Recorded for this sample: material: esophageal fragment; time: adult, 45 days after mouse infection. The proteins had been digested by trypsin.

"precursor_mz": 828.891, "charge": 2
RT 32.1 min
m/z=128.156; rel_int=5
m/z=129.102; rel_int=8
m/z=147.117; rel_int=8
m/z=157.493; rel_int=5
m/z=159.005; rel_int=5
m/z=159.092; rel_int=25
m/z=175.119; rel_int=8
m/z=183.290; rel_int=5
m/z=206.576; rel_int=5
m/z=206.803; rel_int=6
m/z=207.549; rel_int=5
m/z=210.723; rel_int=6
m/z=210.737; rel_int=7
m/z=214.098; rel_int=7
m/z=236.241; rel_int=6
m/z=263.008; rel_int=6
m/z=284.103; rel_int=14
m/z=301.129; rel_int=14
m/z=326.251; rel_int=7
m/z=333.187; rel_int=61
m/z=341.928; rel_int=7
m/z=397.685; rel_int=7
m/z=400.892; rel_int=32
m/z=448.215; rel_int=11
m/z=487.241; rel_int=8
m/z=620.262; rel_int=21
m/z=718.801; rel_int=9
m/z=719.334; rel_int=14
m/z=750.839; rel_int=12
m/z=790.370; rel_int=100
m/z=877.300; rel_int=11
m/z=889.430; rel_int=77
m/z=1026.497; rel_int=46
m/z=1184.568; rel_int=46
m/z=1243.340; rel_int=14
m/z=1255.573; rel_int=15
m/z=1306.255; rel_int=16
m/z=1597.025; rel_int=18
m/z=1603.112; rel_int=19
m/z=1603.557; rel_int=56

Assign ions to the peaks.
175.119 [y1 +R], 333.187 [y3 +TG], 448.215 [y4 +D], 620.262 [y6 +GD], 719.334 [y7 +V], 790.370 [y8 +A], 889.430 [y9 +V], 1026.497 [y10 +H], 1184.568 [y12 +GT], 301.129 [b2 +WN], 284.103 [b2-NH3], 159.092 [imm(W)]

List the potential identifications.
WNTAGTHVAVGDDTGR [99%]

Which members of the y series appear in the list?
y1, y3, y4, y6, y7, y8, y9, y10 and y12.

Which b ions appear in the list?
b2.